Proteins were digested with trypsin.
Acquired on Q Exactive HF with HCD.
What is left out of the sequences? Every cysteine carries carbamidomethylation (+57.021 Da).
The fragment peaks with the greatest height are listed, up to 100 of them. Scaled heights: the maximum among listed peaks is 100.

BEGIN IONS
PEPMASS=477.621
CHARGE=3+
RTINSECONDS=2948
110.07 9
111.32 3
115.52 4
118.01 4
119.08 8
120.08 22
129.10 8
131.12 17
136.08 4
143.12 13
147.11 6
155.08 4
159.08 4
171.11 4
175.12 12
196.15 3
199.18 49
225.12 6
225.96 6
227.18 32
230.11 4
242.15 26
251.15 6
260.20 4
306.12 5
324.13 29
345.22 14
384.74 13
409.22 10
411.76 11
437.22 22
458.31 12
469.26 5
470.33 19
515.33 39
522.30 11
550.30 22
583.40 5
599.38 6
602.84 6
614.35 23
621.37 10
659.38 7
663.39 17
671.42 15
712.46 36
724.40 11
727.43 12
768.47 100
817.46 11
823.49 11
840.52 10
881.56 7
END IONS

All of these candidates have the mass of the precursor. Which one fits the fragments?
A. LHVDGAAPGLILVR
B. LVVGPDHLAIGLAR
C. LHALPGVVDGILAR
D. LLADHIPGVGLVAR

Choose D, LLADHIPGVGLVAR. In terms of matched b and y ions, the counts are 3 for A, 2 for B, 3 for C and 14 for D.

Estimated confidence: 0.99
What each peak is: 768.47 (y8), 199.18 (a2), 515.33 (y5), 227.18 (b2), 324.13 (ADH internal), 437.22 (LADH internal), 550.30 (b5), 663.39 (b6), 671.42 (y7), 345.22 (y3), 384.74 (y8(2+)), 143.12 (GL-CO internal), 458.31 (y4), 175.12 (y1), 522.30 (a5), 817.46 (b8), 110.07 (imm(H)), 659.38 (y13(2+)), 881.56 (y9), 251.15 (HI internal), 602.84 (y12(2+)), 171.11 (GL internal), 155.08 (PG internal)